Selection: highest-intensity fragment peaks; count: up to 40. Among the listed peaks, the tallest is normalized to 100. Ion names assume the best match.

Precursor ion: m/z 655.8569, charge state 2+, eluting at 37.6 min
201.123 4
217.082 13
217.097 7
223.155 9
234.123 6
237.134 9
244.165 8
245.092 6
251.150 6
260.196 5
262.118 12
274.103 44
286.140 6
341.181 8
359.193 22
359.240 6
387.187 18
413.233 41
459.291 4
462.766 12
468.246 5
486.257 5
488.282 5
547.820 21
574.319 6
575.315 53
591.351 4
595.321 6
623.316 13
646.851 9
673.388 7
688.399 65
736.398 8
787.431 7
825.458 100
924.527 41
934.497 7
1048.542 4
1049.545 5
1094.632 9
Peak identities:
359.24,y3
488.28,y4
575.32,y5
688.40,y6
825.46,y7
413.23,y7++
924.53,y8
462.77,y8++
1094.63,y10
547.82,y10++
217.08,b2
274.10,b3
387.19,b4
486.26,b5
623.32,b6
736.40,b7
468.25,b5-H2O
359.19,a4
595.32,a6
646.85,precursor-H2O++
201.12,int(IS)
223.16,int(HI-CO)
237.13,int(VH)
251.15,int(HI)
286.14,int(DGL)
Match: TDGLVHISEIAR
Estimated probability: 99%
Monoisotopic mass: 1309.6990 Da | Share of listed intensity explained: 85% | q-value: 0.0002 | Protein match: Polyribonucleotide nucleotidyltransferase (pnp, Q8KBY3) | Species: Chlorobaculum tepidum | Order taken from the database: T1-D2, I10-R12
Apparently also in the isolation window: FNNFNVDAQLK (2+, m/z 655.33): y2 260.20, b2 262.12, y4 459.29, y5 574.32, y6 673.39, y7 787.43, y8 934.50, y9 1048.54

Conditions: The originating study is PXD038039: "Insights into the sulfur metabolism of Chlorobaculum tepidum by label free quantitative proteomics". The biological material was derived from Chlorobaculum tepidum TLS. The sample was digested using trypsin. Fragmented by HCD.